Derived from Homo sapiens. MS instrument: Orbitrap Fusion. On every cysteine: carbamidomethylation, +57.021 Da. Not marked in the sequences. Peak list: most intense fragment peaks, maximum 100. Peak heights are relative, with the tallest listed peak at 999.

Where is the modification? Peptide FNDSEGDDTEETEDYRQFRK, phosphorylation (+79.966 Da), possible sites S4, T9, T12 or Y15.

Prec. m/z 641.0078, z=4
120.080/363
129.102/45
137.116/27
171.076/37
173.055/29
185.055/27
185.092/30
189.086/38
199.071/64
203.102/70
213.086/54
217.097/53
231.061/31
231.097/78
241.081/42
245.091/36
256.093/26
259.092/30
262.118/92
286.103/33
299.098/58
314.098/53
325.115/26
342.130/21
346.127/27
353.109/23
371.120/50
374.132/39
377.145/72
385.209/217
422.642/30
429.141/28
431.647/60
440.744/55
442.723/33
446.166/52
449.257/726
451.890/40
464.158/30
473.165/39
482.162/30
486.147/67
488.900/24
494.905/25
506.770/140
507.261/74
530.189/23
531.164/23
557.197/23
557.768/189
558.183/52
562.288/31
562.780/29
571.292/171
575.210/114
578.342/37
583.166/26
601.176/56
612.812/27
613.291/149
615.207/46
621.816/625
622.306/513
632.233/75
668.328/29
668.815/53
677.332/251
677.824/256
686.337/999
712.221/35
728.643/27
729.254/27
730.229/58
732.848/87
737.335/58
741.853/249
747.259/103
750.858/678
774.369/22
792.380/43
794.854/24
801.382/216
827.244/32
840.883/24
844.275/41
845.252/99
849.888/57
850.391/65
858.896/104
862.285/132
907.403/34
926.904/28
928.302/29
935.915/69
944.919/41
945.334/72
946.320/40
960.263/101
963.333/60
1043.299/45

A modification at S4 accounts for y12(2+) at 801.382, y13(2+) at 858.896 and b8 at 960.263, whereas one at T9 does not. ion(s): y9(2+) at 621.816, y10(2+) at 686.337 and y11(2+) at 750.858 | fits: S4 | does not fit: T12. Ion evidence (y6(2+) at 449.257, y10(2+) at 686.337 and y11(2+) at 750.858) fits S4, not Y15. The peptide is FNDS(ph)EGDDTEETEDYRQFRK, with the modification on S4.

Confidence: confident
Ion assignments: 686.34 y10(2+) | 449.26 y6(2+) | 750.86 y11(2+) | 621.82 y9(2+) | 120.08 immonium F | 677.82 y10-NH3(2+) | 677.33 y10-H2O(2+) | 741.85 y11-H2O(2+) | 801.38 y12(2+) | 571.29 y8(2+) | 506.77 y7(2+) | 862.29 b8-H3PO4 | 575.21 b5-H3PO4 | 858.90 y13(2+) | 747.26 b7-H3PO4 | 960.26 b8 | 262.12 b2 | 231.10 internal TE | 632.23 b6-H3PO4 | 377.15 b3 | 203.10 internal TE-CO | 935.92 y15-H2O(2+) | 850.39 y13-H2O(2+)+i | 963.33 b9-H3PO4 | 849.89 y13-H2O(2+) | 440.74 y6-NH3(2+) | 213.09 internal TE-H2O | 446.17 b4-H3PO4 | 1043.30 b9-H2O | 129.10 y1-H2O | 792.38 y12-H2O(2+) | 241.08 internal EE-H2O | 944.92 y15(2+) | 578.34 y4 | 245.09 b2-NH3 | 907.40 y14-H2O(2+) | 562.29 y8-H2O(2+) | 231.06 internal DD | 259.09 internal EE | 562.78 y8-NH3(2+) | 173.06 internal GD | 612.81 y9-H2O(2+) | 346.13 internal DTE